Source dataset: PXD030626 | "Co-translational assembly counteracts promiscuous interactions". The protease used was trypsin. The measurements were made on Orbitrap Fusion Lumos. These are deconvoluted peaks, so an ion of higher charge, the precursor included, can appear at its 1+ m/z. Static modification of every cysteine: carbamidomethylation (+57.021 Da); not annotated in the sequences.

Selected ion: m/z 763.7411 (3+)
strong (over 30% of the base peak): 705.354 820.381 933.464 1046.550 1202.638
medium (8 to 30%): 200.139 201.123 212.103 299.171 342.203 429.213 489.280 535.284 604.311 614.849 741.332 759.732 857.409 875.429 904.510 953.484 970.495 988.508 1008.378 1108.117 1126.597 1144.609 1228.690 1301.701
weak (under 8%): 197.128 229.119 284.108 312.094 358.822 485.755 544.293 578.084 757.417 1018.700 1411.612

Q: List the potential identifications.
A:
- QVAFINDSIVGVLLDTDNLSR (0.99)

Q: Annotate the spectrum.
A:
- y4, 489.280
- y5, 604.311
- y6, 705.354
- y7, 820.381
- y8, 933.464
- y9, 1046.550
- y11, 1202.638
- y12, 1301.701
- b3, 299.171
- b8, 875.429
- b9, 988.508
- b11, 1144.609
- b4-17, 429.213
- b8-18, 857.409
- b9-18, 970.495
- b11-18, 1126.597
- a2, 200.139
- internal SI, 201.123
- internal LD, 229.119
- internal LLD, 342.203

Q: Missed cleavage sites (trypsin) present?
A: No missed sites.

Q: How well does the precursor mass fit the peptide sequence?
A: The calculated value is m/z 763.7410, and the resulting error is +0.1 ppm.

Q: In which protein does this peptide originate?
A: Elongator complex protein 1 (IKI3, Q06706), residues 532 to 552.